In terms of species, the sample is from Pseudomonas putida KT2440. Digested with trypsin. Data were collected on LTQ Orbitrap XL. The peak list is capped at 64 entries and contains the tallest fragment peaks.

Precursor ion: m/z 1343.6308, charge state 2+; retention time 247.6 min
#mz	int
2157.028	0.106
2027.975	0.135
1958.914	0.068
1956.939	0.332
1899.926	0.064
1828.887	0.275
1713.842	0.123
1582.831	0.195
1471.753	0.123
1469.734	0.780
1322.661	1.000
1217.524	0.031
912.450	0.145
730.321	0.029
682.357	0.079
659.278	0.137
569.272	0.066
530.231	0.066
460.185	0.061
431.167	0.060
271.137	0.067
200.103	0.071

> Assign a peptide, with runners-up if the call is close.
AQAC[Carbamidomethyl]VEAGADMIFPEAITELQMYK
P(correct): 99%

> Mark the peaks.
1322.661: y11
1469.734: y12
1956.939: y17
1828.887: y15
1582.831: y13
912.450: y7
659.278: b6
2027.975: y18
1713.842: y14
2157.028: y19
682.357: y5
200.103: b2
271.137: b3
569.272: y4
530.231: b5
1899.926: y16
460.185: internal-AC[Carbamidomethyl]VE
431.167: b4
1217.524: b12
730.321: b7

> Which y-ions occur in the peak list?
y4, y5, y7, y11, y12, y13, y14, y15, y16, y17, y18 and y19.

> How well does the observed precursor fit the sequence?
Calculated m/z 1343.6317 implies an error of -0.7 ppm.

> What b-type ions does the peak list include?
b2, b3, b4, b5, b6, b7 and b12.

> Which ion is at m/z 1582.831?
The ion at m/z 1582.831 is y13, corresponding to the last 13 residues (IFPEAITELQMYK), charge 1+.